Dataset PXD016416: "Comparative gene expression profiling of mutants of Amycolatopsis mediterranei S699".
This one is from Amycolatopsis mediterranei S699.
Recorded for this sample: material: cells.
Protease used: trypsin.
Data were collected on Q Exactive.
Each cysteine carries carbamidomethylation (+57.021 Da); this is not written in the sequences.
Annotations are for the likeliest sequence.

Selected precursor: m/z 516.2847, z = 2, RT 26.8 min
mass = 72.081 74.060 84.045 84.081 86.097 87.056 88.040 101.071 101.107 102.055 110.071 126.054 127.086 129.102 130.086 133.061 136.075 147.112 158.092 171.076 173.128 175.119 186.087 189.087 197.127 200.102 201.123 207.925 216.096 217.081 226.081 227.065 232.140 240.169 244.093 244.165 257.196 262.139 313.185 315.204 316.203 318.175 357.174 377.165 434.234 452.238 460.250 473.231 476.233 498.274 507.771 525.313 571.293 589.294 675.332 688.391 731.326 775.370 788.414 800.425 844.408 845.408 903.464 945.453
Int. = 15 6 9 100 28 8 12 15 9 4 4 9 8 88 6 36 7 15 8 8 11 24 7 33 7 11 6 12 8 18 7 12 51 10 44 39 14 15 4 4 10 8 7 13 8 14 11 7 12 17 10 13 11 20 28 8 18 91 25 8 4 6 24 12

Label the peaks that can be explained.
y1 +R at 175.119, y2 +G at 232.140, y4 +LD at 460.250, y5 +E at 589.294, y6 +W at 775.370, y7 +K at 903.464, y7²⁺ at 452.238, b2 +KK at 257.196, b6 at 800.425, y1-NH3 at 158.092, b2-NH3 at 240.169, a1 at 101.107, precursor-NH3²⁺ at 507.771, Imm-E-H2O at 84.045, Imm-K-NH3 at 84.081, Imm-L/I at 86.097, Imm-D at 88.040, Imm-E at 102.055

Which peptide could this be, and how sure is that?
KKWELDGR, probability 0.99
Likely also present: DQLAQVDDK, charge 2, m/z 516.25; its peaks: y1 at 147.112, b2 at 244.093, y2 at 262.139, b3 at 357.174, y3 at 377.165, y4 at 476.233, y6 at 675.332, y7 at 788.414